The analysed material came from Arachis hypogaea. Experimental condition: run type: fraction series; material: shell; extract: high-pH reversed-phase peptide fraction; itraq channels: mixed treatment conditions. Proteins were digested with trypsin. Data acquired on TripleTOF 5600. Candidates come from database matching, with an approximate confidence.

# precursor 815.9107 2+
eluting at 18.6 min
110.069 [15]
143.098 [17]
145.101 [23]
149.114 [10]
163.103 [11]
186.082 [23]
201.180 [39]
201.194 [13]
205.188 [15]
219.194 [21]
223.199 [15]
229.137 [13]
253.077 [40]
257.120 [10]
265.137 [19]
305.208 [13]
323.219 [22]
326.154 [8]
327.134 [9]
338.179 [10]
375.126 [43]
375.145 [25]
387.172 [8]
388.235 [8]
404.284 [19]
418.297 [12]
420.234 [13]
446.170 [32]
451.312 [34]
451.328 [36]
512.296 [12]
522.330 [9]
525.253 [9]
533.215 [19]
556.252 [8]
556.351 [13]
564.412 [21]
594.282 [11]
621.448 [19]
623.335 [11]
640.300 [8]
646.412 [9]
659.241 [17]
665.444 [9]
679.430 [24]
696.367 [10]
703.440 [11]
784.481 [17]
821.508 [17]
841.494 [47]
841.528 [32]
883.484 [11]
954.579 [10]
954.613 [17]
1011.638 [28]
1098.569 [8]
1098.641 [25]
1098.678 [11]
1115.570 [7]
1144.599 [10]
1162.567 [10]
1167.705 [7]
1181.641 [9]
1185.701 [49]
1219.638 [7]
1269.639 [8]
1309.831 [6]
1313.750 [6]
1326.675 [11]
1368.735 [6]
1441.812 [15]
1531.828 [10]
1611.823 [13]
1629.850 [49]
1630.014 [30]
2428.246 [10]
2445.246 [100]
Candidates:
#1 [Acetyl]-M[Oxidation]QGASSGIGYGLK[iTRAQ8plex] | 99%
Modified residues: acetylation on the N-terminus, oxidation on M1 and an iTRAQ 8-plex tag on K13; Elemental formula: C63[13C]7H115N18[15N]O23S; Error: -16.6 ppm; Residues the ladder does not order: S6-G7, Y10-G11
Fragment matches:
* 375.126 = b3+
* 446.170 = b4+
* 451.312 = y1+
* 564.412 = y2+
* 659.241 = b7-H2O+
* 784.481 = y4+
* 841.494 = y5+
* 954.579 = y6+
* 1098.641 = y8+
* 1185.701 = y9+
* 1313.750 = y11+
* 1441.812 = y12+